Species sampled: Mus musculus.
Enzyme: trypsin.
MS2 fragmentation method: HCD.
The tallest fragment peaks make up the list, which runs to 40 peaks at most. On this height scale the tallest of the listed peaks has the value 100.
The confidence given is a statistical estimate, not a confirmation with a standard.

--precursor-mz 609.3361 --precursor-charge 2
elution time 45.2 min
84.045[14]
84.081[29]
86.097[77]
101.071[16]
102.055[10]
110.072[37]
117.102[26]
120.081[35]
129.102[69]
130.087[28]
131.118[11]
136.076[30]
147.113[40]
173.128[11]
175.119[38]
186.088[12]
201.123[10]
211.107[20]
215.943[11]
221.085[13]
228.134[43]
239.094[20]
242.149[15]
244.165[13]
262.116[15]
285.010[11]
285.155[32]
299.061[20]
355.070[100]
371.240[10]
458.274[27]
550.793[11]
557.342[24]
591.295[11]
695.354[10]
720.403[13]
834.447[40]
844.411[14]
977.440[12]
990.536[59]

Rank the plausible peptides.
{"VQGVNYVSPVR": 0.99}

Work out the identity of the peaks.
m/z 84.045: Q-17 immonium
m/z 101.071: Q immonium
m/z 136.076: Y immonium
m/z 175.119: y1
m/z 211.107: b2-17
m/z 228.134: b2
m/z 285.155: b3
m/z 371.240: y3
m/z 458.274: y4
m/z 550.793: y10-18^2+
m/z 557.342: y5
m/z 720.403: y6
m/z 834.447: y7
m/z 990.536: y9

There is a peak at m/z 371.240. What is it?
The ion at m/z 371.240 is y3, corresponding to the last 3 residues (PVR), charge 1+.